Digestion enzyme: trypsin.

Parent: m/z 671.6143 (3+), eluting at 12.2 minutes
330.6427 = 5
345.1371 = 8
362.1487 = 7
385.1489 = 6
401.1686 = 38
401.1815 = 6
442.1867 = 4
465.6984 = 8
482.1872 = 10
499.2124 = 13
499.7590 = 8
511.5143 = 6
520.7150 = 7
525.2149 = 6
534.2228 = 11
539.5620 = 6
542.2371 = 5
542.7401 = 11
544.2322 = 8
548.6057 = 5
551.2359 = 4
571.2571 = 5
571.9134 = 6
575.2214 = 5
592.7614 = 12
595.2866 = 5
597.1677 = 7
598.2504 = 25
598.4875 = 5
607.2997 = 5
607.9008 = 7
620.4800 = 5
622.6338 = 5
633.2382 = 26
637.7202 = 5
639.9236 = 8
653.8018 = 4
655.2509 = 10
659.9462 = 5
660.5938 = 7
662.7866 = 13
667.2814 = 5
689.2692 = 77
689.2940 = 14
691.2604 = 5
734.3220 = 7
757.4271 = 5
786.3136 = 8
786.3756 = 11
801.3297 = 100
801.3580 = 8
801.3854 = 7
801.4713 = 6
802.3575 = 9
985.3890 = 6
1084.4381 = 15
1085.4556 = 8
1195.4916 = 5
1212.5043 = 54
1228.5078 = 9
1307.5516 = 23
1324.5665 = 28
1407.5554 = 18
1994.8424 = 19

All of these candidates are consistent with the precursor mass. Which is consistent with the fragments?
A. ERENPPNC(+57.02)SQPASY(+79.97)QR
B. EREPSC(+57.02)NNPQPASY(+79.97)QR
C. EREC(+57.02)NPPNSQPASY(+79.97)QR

The answer is C.

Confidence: high
Explained peaks: b5²⁺ (345.14); b6-NH3²⁺ (385.15); y6²⁺ (401.17); b7²⁺ (442.19); b8²⁺ (499.21); b9-NH3²⁺ (534.22); b4 (575.22); internal-PNSQPA (595.29); b10-NH3²⁺ (598.25); y4 (633.24); y11²⁺ (662.79); b5 (689.27); b13²⁺ (734.32); b6 (786.31); y6 (801.33); b9 (1084.44); b10-NH3 (1195.49); b10 (1212.50); y11-NH3 (1307.55); y11 (1324.57)